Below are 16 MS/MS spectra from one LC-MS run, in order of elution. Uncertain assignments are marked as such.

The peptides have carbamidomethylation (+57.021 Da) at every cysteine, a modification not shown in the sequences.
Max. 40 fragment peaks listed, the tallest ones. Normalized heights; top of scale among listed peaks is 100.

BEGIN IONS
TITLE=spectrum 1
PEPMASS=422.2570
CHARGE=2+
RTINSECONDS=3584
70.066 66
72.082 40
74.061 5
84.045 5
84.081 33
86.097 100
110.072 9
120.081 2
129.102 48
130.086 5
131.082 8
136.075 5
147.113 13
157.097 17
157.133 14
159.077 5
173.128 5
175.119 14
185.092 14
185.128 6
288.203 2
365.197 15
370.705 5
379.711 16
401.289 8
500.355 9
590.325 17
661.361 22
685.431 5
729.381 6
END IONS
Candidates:
1. GTGQVILR	85%
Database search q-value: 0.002; From protein: Multidrug efflux RND membrane fusion protein MexC (mexC, Q88J32); Species: Pseudomonas putida; Measured neutral mass: 842.499 Da
Fragment matches: 86.097 [imm. L/I] | 72.082 [imm. V] | 175.119 [y1] | 500.355 [y4] | 401.289 [y3] | 131.082 [a2] | 74.061 [imm. T] | 84.045 [imm. Q-NH3] | 685.431 [y6] | 159.077 [b2] | 288.203 [y2]

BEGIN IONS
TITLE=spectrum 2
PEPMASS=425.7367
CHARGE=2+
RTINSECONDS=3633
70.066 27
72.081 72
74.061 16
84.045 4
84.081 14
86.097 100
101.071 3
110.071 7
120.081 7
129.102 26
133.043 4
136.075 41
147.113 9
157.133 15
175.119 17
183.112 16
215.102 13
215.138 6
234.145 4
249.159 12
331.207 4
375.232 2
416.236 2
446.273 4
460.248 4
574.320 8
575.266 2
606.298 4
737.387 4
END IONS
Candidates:
1. LYQELGK	60%
Measured neutral mass: 849.459 Da
Fragment matches: 86.097 [imm. L/I] | 136.075 [imm. Y] | 129.102 [y1-H2O] | 84.081 [imm. K-NH3] | 249.159 [a2] | 147.113 [y1] | 574.320 [y5] | 737.387 [y6] | 84.045 [imm. E-H2O] | 101.071 [imm. Q]

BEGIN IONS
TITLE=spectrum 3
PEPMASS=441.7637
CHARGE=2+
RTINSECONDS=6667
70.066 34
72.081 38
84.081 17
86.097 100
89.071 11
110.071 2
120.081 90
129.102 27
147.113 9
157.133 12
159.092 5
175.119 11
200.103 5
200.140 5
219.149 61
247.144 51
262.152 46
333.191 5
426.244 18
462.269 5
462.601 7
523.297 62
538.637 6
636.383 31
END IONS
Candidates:
1. FVLPPGPR	75%
Measured neutral mass: 881.513 Da
Fragment matches: 86.097 [imm. L/I] | 120.081 [imm. F] | 523.297 [y5] | 219.149 [a2] | 247.144 [b2] | 262.152 [y5 2+] | 72.081 [imm. V] | 70.066 [imm. P] | 636.383 [y6] | 426.244 [y4] | 175.119 [y1]

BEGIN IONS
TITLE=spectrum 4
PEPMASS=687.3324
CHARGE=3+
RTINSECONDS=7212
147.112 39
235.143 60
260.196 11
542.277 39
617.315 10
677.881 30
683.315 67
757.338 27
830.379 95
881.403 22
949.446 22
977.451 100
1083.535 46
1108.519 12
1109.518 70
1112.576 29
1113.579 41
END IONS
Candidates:
1. RYSFEFFPTKTDAGHEK	90%
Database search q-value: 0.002; From protein: Methylenetetrahydrofolate reductase (metF, Q88D51); Species: Pseudomonas putida; Measured neutral mass: 2058.975 Da
Fragment matches: 977.451 [b7] | 830.379 [b6] | 683.315 [b5] | 1083.535 [y10] | 542.277 [y10 2+] | 147.112 [y1] | 757.338 [y7]

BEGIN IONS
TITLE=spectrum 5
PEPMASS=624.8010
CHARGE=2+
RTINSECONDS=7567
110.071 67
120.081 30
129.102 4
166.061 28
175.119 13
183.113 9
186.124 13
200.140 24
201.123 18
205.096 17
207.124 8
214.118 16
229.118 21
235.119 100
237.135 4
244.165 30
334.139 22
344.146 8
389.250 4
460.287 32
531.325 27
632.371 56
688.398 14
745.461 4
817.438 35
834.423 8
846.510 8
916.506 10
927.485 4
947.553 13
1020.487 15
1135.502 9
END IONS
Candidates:
1. IDDATLNMMPK	90%
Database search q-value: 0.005; From protein: Iron ABC transporter, periplasmic iron-binding protein (PP_4881, Q88DE5); Species: Pseudomonas putida; Measured neutral mass: 1247.587 Da
Fragment matches: 244.165 [y2] | 229.118 [b2] | 201.123 [a2] | 1020.487 [y9] | 1135.502 [y10] | 344.146 [b3] | 834.423 [y7] | 129.102 [y1-H2O]
Likely also present: FGEVEEVALTR (2+), giving 175.119 [y1] | 205.096 [b2] | 334.139 [b3] | 389.250 [y3] | 460.287 [y4] | 688.398 [y6] | 817.438 [y7] | 916.506 [y8]

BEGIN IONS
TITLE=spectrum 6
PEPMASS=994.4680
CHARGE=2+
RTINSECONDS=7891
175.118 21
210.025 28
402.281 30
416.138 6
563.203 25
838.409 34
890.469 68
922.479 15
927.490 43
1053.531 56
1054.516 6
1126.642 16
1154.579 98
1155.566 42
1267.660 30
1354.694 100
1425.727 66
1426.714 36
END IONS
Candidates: none found
Measured neutral mass: 1986.921 Da

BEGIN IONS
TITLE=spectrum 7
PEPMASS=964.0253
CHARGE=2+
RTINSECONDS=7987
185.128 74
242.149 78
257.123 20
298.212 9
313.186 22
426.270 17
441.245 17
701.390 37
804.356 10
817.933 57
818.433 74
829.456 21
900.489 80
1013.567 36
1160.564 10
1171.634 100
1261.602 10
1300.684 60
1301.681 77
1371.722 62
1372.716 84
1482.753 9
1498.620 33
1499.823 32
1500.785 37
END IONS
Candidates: unassigned
Measured neutral mass: 1926.036 Da

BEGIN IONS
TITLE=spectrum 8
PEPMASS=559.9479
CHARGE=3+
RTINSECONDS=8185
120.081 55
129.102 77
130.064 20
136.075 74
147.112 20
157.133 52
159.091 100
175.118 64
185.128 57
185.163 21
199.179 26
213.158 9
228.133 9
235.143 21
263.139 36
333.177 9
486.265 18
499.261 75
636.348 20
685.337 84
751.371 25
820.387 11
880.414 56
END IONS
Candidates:
1. RGEGVWLEDFEGKR	90%
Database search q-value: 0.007; From protein: Adenosylmethionine-8-amino-7-oxononanoate aminotransferase (bioA, Q88D44); Species: Pseudomonas putida; Measured neutral mass: 1676.822 Da
Fragment matches: 159.091 [imm. W] | 685.337 [b6] | 499.261 [b5] | 175.118 [y1] | 880.414 [y7] | 120.081 [imm. F] | 751.371 [y6] | 636.348 [y5]

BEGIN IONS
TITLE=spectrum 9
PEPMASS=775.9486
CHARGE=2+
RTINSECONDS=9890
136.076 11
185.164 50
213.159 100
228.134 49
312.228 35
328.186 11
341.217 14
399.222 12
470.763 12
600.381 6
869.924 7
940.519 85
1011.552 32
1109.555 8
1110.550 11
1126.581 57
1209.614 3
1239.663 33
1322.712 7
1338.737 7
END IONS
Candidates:
1. VLVIDAPQDLQIAR	85%
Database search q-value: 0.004; From protein: Dephospho-CoA kinase (coaE, Q88Q65); Species: Pseudomonas putida; Measured neutral mass: 1549.883 Da
Fragment matches: 213.159 [b2] | 940.519 [y8] | 1126.581 [y10] | 185.164 [a2] | 312.228 [b3] | 1239.663 [y11] | 1011.552 [y9] | 399.222 [VIDA internal] | 470.763 [y8 2+] | 1110.550 [y10-NH3 isotope] | 328.186 [VID internal] | 1109.555 [y10-NH3] | 1338.737 [y12] | 600.381 [y5]

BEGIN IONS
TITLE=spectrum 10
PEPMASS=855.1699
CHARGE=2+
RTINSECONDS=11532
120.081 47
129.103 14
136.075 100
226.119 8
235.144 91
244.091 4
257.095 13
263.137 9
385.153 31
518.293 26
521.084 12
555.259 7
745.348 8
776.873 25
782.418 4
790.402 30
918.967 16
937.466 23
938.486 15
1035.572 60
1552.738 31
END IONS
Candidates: no peptide assigned
Measured neutral mass: 1708.325 Da

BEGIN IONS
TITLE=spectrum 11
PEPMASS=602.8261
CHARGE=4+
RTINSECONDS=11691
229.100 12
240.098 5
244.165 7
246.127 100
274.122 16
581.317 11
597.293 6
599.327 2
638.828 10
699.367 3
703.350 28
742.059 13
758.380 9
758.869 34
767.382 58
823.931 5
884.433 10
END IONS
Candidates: no peptide assigned
Measured neutral mass: 2407.275 Da

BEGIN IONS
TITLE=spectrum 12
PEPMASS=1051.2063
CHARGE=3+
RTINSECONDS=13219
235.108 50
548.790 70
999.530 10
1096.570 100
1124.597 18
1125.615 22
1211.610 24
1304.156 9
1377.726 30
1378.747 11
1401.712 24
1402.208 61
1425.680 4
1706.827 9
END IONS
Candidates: unknown
Measured neutral mass: 3150.597 Da

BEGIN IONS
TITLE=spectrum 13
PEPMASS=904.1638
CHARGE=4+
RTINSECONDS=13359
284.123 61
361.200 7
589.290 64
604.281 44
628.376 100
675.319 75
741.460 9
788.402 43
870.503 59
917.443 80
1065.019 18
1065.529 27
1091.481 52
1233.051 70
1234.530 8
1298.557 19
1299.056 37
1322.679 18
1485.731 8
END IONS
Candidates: not identified
Measured neutral mass: 3612.626 Da

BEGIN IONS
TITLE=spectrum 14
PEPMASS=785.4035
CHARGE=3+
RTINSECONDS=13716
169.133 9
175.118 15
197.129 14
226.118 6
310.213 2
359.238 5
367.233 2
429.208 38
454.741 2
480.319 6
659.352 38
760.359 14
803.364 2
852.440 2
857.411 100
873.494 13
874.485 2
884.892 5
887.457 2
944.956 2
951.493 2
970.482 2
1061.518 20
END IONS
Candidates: no reliable match
Measured neutral mass: 2353.189 Da

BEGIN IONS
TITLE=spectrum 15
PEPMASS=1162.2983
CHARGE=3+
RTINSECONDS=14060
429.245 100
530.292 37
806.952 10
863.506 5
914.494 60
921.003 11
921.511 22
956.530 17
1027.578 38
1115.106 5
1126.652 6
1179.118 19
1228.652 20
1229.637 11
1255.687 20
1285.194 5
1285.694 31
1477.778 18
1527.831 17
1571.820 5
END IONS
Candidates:
1. KGDDLYLRVPVGTTVIDASTQEVIGDLVTPGQK	90%
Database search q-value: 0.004; From protein: GTPase Obg (obgE, A0A0P7DH14); Species: Pseudomonas putida; Measured neutral mass: 3483.873 Da
Fragment matches: 429.245 [y4] | 914.494 [y9] | 1027.578 [y10] | 530.292 [y5] | 1255.687 [y12] | 1229.637 [b23 2+] | 1126.652 [y11] | 1571.820 [y15]

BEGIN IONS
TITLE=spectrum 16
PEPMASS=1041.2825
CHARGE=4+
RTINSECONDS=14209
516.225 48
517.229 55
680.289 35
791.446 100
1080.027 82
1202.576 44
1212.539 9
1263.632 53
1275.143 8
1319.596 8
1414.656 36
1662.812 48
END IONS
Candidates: not identified
Measured neutral mass: 4161.101 Da

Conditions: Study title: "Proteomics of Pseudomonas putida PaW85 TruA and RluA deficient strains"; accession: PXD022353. Taxon: Pseudomonas putida KT2440. Cells grown in M9 glucose + casamino acids to mid-log (OD580 ~1.0); whole-cell proteome trypsin digested; label-free LC-MS/MS on Agilent 1200 nanoLC with LTQ Orbitrap XL; MaxQuant/Perseus quantification. Sample details: strain: PaW85 (KT2440 isogenic); material: whole cells; genotype: wild type; medium: M9 glucose + casamino acids; time: mid-log phase. The proteins underwent trypsin digestion. The instrument was LTQ Orbitrap XL.